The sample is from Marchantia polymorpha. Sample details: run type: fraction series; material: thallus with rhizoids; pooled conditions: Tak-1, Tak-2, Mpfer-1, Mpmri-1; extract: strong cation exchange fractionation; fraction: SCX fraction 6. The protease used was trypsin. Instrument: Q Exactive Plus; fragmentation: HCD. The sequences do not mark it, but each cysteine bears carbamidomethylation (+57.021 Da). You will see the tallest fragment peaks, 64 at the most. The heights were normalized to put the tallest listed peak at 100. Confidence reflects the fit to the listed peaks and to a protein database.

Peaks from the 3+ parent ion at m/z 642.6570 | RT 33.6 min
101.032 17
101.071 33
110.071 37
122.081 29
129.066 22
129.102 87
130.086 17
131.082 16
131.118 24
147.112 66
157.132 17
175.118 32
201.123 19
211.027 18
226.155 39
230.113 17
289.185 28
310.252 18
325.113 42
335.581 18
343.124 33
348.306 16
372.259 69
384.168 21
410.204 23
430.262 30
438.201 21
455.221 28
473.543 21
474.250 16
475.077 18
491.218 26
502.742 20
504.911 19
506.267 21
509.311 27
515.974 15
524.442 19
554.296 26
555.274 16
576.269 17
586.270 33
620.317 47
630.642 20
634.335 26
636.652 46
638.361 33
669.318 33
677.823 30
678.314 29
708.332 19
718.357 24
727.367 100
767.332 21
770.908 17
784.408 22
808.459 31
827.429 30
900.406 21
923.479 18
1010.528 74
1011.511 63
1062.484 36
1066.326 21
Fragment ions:
m/z 147.112: y_1
m/z 372.259: y_3
m/z 509.311: y_4
m/z 638.361: y_5
m/z 808.459: y_7
m/z 923.479: y_8
m/z 1010.528: y_9
m/z 620.317: y_11(2+)
m/z 677.823: y_12(2+)
m/z 727.367: y_13(2+)
m/z 827.429: y_15(2+)
m/z 129.102: y_1-18
m/z 130.086: y_1-17
m/z 718.357: y_13-18(2+)
m/z 343.124: b_4-17
m/z 455.221: b_5-18
m/z 554.296: b_6-18
m/z 555.274: b_6-17
m/z 669.318: b_7-18
m/z 101.071: a_1
m/z 636.652: prec-18(3+)
m/z 201.123: internal SI
m/z 226.155: internal PK
m/z 230.113: internal TQ
m/z 110.071: imm H
Proposed peptides:
1. QGSSIVDTQSDGIEHPKK, secure
Molecular formula: C80H132N24O31 | Bonds covered: 11 of 17 | Protein match: alpha,alpha-trehalose-phosphate synthase (UDP-forming) (AXG93_2852s1030, A0A176WKJ3) | Position in protein: 451-468 | Taxon: Marchantia polymorpha | Observed mass: 1924.949 Da